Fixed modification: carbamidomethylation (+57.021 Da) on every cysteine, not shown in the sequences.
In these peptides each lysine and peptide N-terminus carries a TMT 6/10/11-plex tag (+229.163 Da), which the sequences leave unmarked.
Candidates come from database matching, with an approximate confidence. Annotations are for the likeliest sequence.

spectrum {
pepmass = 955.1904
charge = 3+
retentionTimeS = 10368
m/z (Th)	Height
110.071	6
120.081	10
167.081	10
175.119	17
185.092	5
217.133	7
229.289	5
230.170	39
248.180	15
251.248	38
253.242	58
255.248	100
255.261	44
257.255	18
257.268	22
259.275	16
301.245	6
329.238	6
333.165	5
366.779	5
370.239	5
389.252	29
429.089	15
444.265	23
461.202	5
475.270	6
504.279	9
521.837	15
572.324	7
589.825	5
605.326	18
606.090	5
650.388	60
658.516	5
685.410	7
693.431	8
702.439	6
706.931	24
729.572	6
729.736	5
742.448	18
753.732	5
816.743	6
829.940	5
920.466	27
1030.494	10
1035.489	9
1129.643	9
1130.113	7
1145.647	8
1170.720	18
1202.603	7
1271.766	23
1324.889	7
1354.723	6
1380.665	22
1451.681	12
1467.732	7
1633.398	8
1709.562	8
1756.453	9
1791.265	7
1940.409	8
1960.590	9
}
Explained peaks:
175.119,y1
389.252,y3
504.279,y4
605.326,y5
920.466,y8
1035.489,y9
1380.665,y12
329.238,b1
444.265,b2
572.324,b3
685.410,b4
521.837,b5++
1170.720,b6
650.388,b7++
706.931,b8++
742.448,b9++
1130.113,b16++
301.245,a1
461.202,internal PFTD
120.081,imm. F
230.170,whole tag
Top candidate: VDQLKQELAPFTDSLDTDTLR (near certain, 99%)
Share of listed intensity explained: 39%
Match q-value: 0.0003
Organism: Cyprinodon variegatus
Precursor neutral mass: 2862.549 Da
Order not shown by the fragments: P10-T12, S14-D16, T19-L20

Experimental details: Source species: Cyprinodon variegatus. Sample details: run type: fraction series; material: liver; sex: male; TMT mix: 5 ethinyl estradiol 100 ng/L pools and 5 solvent control (DMSO) pools; time: 7 days exposure. For digestion, trypsin was used. The data come from LTQ Orbitrap Elite.